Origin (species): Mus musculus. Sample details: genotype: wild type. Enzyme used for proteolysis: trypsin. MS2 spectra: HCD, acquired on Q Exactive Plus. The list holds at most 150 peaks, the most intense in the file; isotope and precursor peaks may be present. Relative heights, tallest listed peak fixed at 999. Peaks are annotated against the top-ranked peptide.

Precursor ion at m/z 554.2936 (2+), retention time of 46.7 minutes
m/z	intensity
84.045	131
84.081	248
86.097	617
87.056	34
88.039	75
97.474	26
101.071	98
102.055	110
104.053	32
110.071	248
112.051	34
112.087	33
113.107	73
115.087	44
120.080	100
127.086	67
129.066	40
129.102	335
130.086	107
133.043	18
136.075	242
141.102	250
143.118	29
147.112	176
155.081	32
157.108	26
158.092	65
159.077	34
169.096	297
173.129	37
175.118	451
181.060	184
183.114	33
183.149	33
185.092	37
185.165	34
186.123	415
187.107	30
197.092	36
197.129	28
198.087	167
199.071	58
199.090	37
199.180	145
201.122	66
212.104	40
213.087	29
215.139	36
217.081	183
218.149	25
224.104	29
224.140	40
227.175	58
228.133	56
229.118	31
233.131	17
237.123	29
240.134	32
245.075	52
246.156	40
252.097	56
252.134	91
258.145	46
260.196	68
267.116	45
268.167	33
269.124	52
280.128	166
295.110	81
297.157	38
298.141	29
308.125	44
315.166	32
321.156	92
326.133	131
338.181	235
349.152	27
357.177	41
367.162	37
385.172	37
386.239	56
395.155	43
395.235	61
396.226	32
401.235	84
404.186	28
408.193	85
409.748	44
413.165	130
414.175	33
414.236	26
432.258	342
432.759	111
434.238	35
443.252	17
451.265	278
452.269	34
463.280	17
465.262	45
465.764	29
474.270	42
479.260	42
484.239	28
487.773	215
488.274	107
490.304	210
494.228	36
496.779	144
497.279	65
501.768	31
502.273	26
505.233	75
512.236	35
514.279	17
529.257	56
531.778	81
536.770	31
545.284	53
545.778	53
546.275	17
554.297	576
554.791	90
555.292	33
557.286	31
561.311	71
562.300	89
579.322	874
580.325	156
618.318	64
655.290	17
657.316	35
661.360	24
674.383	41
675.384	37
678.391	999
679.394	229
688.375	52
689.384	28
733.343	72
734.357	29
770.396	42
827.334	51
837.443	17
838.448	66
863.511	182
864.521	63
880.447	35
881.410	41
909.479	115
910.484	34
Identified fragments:
175.118	y1 +R
338.181	y2 +Y
451.265	y3 +L
579.322	y4 +Q
678.391	y5 +V
863.511	y6 +K(cam)
432.258	y6²⁺
496.779	y7²⁺ +E
245.075	b2 +DE
529.257	b4 +K(cam)V
657.316	b5 +Q
770.396	b6 +L
157.108	y1-H2O
158.092	y1-NH3
321.156	y2-NH3
434.238	y3-NH3
561.311	y4-H2O
562.300	y4-NH3
661.360	y5-NH3
487.773	y7-H2O²⁺
413.165	b3-NH3
512.236	b4-NH3
88.039	a1
217.081	a2
545.284	prec-H2O²⁺
545.778	prec-NH3²⁺
228.133	int(VQ)
297.157	int(EK(cam)-H2O)
315.166	int(EK(cam))
414.236	int(EK(cam)V)
84.045	imm(E-H2O)
86.097	imm(L/I)
101.071	imm(Q)
102.055	imm(E)
112.087	imm(R-NH3)
136.075	imm(Y)
432.759	y6²⁺ M+1
452.269	y3 M+1
488.274	y7-H2O²⁺ M+1
497.279	y7²⁺ M+1
546.275	prec-NH3²⁺ M+1
580.325	y4 M+1
679.394	y5 M+1
864.521	y6 M+1
Hits:
* DEK(cam)VQLYR [90%]
Modified residues: carbamidomethylation on K3
Formula: C48H78N14O16
Theoretical neutral mass: 1106.5720 Da
Mass error: +0.6 ppm
Intensity explained: 48%
Cleavages seen: 7 of 7
Residues whose order the peaks leave open: none